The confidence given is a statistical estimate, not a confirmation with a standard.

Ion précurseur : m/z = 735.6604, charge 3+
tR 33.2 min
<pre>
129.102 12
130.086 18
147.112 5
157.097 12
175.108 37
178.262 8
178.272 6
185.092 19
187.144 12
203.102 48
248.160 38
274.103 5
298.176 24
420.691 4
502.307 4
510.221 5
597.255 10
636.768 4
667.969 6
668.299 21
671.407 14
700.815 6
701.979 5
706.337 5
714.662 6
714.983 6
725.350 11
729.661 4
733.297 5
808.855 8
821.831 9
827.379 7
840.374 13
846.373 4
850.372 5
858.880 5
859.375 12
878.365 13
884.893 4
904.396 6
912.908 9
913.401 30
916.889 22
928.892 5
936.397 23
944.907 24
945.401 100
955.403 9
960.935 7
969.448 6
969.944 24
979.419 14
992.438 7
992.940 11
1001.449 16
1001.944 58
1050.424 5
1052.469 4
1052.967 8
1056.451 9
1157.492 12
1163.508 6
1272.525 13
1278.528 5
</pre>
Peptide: TTIGDTTDKN(+0.98)TTDDKSM(+15.99)DTK
Est. probability: 0.99
Molecular formula: C86H145N23O42S
Calculated mass: 2203.9638 Da
Precursor error: -2.0 ppm
Intensity explained: 76%
Source protein: Condensin complex subunit 2 (BRN1, P38170)
Taxon: Saccharomyces cerevisiae
Measured neutral mass: 2203.959 Da
Assignments:
<pre>
129.102 12 (y1-H2O)
130.086 18 (y1-NH3)
147.112 5 (y1)
157.097 12 (n/a)
175.108 37 (a2)
178.262 8 (n/a)
178.272 6 (n/a)
185.092 19 (b2-H2O)
187.144 12 (n/a)
203.102 48 (b2)
248.160 38 (y2)
274.103 5 (internal GDT)
298.176 24 (b3-H2O)
420.691 4 (y7++)
502.307 4 (n/a)
510.221 5 (y4)
597.255 10 (y5)
636.768 4 (y11++)
667.969 6 (n/a)
668.299 21 (y18+++)
671.407 14 (n/a)
700.815 6 (y12++)
701.979 5 (y19+++)
706.337 5 (n/a)
714.662 6 (n/a)
714.983 6 (n/a)
725.350 11 (y6)
729.661 4 (parent-H2O+++)
733.297 5 (n/a)
808.855 8 (y14++)
821.831 9 (n/a)
827.379 7 (y15-CH4SO++)
840.374 13 (y7)
846.373 4 (n/a)
850.372 5 (y15-H2O++)
858.880 5 (n/a)
859.375 12 (y15++)
878.365 13 (n/a)
884.893 4 (y16-CH4SO++)
904.396 6 (n/a)
912.908 9 (n/a)
913.401 30 (y17-CH4SO++)
916.889 22 (y16++)
928.892 5 (n/a)
936.397 23 (y17-H2O++)
944.907 24 (n/a)
945.401 100 (y17++)
955.403 9 (y8)
960.935 7 (n/a)
969.448 6 (n/a)
969.944 24 (y18-CH4SO++)
979.419 14 (b18++)
992.438 7 (n/a)
992.940 11 (y18-H2O++)
1001.449 16 (n/a)
1001.944 58 (y18++)
1050.424 5 (n/a)
1052.469 4 (y19++)
1052.967 8 (y19++ isotope)
1056.451 9 (y9)
1157.492 12 (y10)
1163.508 6 (n/a)
1272.525 13 (y11)
1278.528 5 (n/a)
</pre>

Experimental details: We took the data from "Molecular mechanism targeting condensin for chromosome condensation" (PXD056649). The sample under study is from Saccharomyces cerevisiae. Digestion: trypsin. The spectra were recorded on Orbitrap Fusion Lumos.